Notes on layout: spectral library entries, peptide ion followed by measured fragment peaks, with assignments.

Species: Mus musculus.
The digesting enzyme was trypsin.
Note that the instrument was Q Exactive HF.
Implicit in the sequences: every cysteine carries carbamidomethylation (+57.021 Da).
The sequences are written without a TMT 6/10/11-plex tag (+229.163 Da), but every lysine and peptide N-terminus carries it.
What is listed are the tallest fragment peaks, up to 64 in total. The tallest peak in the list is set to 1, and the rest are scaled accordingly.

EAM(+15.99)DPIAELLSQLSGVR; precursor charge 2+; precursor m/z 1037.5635
101.072 (0.08) [imm. Q]
110.072 (0.17)
112.076 (0.09)
120.081 (0.18)
124.076 (0.07)
136.076 (0.11)
138.092 (0.09)
158.093 (0.07) [y1-NH3]
164.107 (0.03)
169.097 (0.04)
173.150 (0.06)
175.119 (0.28) [y1]
176.160 (0.08)
183.150 (0.14)
186.153 (0.07)
188.160 (0.08)
195.113 (0.09)
197.129 (0.05)
201.087 (0.06)
211.145 (0.08)
230.171 (1.00) [tag ion]
240.098 (0.06)
273.213 (0.12)
329.182 (0.08) [internal LSQ]
331.219 (0.36) [a1]
343.255 (0.03)
359.213 (0.42) [b1]
376.276 (0.37)
393.733 (0.11)
402.256 (0.12) [a2]
407.250 (0.06)
411.225 (0.08) [internal PIAE]
430.251 (0.22) [b2]
458.256 (0.06)
473.330 (0.05)
485.635 (0.05)
489.360 (0.05)
513.289 (0.09) [b3-CH4SO]
524.309 (0.06) [internal PIAEL]
531.325 (0.06) [y5]
557.803 (0.10)
574.307 (0.12)
605.380 (0.03)
628.315 (0.79) [b4-CH4SO]
637.393 (0.06) [internal PIAELL]
658.362 (0.06)
659.384 (0.06) [y6]
687.387 (0.12)
692.312 (0.10) [b4]
786.461 (0.13)
838.453 (0.07) [b6-CH4SO]
915.499 (0.06)
972.594 (0.09) [y9]
1005.564 (0.11) [prec-CH4SO++]
1006.061 (0.22) [prec-CH4SO++ iso1]
1043.556 (0.06)
1101.627 (0.03) [y10]
1114.592 (0.07)
1172.668 (0.08) [y11]
1364.788 (0.06) [y13-H2O]
1365.787 (0.08) [y13-NH3]
1382.803 (0.46) [y13]
1383.807 (0.55) [y13 iso1]
1853.984 (0.06)
Certainty: secure, 99%

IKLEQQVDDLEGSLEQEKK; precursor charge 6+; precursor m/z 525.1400
101.072 (0.22) [imm. Q]
102.056 (0.21) [imm. E]
120.081 (0.05)
136.076 (0.12)
165.055 (0.11)
169.061 (0.06)
182.081 (0.12)
183.113 (0.09) [internal SL-H2O]
185.056 (0.07)
201.124 (0.14) [internal SL]
203.066 (0.05) [internal DD-CO]
213.088 (0.07)
215.139 (0.07) [internal LE-CO]
230.170 (0.59) [tag ion]
231.061 (0.10) [internal DD]
240.098 (0.15)
243.134 (0.10) [internal LE]
315.259 (0.06) [a1]
329.239 (0.08)
330.130 (0.05) [internal VDD]
336.763 (0.07)
343.255 (0.09) [b1]
344.146 (0.05) [internal DDL]
350.760 (0.34) [b2++]
367.271 (0.24) [y2++]
376.276 (0.28) [y1]
393.305 (0.17)
407.302 (0.43) [b3++]
431.792 (0.28) [y3++]
442.323 (0.15)
457.826 (0.20)
471.321 (0.08)
471.824 (1.00) [b4++]
480.337 (0.21)
487.308 (0.16) [y4-NH3++]
495.822 (0.53) [y4++]
521.856 (0.18)
535.352 (0.07)
535.853 (0.64) [b5++]
542.825 (0.05)
543.371 (0.22)
544.367 (0.21)
551.338 (0.17) [y5-H2O++]
560.343 (0.43) [y5++]
585.885 (0.22)
591.370 (0.06) [b6-NH3++]
599.383 (0.06)
599.883 (0.56) [b6++]
616.886 (0.14) [y6++]
629.383 (0.06)
649.417 (0.07) [b7++]
660.403 (0.06) [y7++]
688.912 (0.32) [y8++]
706.932 (0.13) [b8++]
744.427 (0.07) [y9-H2O++]
747.419 (0.05)
753.434 (0.13) [y9++]
755.451 (0.52)
755.931 (0.17) [b9-NH3++]
756.443 (0.15)
763.939 (0.05)
764.445 (0.52) [b9++]
833.510 (0.06)
962.553 (0.06)
Certainty: probable, 90%